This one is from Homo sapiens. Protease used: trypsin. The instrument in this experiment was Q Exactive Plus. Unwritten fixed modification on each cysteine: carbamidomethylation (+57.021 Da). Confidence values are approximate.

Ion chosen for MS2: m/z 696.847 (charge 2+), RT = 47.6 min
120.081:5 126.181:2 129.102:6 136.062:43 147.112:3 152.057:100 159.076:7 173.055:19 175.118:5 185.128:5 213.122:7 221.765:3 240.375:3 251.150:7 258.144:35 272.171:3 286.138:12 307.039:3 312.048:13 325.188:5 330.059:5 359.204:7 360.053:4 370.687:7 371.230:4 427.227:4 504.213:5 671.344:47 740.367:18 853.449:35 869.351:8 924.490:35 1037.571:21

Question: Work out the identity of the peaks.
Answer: 175.118 y1 | 272.171 y2 | 359.204 y3 | 671.344 y6 | 159.076 b2 | 258.144 b3 | 371.230 b4 | 740.367 y7-H3PO4 | 370.687 y7-H3PO4++ | 853.449 y8-H3PO4 | 427.227 y8-H3PO4++ | 924.490 y9-H3PO4 | 1037.571 y10-H3PO4 | 185.128 LA internal

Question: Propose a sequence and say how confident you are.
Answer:
- SAVLALS[+79.9663]PSQSPR (prob. 99%)

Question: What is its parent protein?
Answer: Histone-lysine N-methyltransferase 2D (KMT2D, O14686), residues 3614 to 3626.